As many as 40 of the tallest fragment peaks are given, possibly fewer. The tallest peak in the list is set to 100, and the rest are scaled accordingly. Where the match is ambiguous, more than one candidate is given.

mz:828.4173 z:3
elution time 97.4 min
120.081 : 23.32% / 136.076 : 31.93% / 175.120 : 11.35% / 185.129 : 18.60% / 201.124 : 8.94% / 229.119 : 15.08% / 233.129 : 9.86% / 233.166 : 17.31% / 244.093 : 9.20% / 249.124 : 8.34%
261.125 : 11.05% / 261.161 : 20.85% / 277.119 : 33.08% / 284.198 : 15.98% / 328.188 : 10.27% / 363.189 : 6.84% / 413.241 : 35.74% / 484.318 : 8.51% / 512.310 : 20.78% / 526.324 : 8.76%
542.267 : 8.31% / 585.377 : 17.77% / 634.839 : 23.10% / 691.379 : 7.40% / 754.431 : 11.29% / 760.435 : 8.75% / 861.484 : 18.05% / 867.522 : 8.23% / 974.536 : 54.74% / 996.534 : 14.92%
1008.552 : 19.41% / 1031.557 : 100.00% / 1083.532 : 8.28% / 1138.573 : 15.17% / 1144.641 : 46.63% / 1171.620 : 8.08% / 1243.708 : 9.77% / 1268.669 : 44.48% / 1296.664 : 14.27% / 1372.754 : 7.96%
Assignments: 136.08 immonium Y, 244.09 b2, 363.19 y3, 542.27 b9++, 1083.53 b9, 1138.57 y10
ID: DQYLGHLQQYVAAYQQLTSEK (prob. 60%)

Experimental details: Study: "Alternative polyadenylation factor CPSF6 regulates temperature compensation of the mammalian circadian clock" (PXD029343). The sample was obtained from Homo sapiens. Experimental condition: strain: U-2 OS; material: cells. Proteins were subjected to digestion with trypsin. How were the spectra acquired? On Q Exactive HF, using HCD.